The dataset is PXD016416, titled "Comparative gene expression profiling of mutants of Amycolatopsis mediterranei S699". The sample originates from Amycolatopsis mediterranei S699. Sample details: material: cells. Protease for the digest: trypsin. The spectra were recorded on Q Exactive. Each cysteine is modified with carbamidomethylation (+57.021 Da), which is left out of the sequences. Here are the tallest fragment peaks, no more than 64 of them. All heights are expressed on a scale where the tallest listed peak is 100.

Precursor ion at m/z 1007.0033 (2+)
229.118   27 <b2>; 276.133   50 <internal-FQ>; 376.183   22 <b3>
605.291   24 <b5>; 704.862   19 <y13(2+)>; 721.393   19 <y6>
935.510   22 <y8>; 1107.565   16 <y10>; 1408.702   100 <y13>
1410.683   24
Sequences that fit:
- DLFQTPGFGDTIDFAQIK: probable, 90%
Modifications: none; Elemental formula: C93H137N21O29; Intensity explained: 93%; Protein's organism: Amycolatopsis mediterranei; Neutral mass: 2011.992 Da; Order not fixed by the main ion series: D1-L2, Q4-T5, P6-F8, G9-D10, T11-I12, D13-K18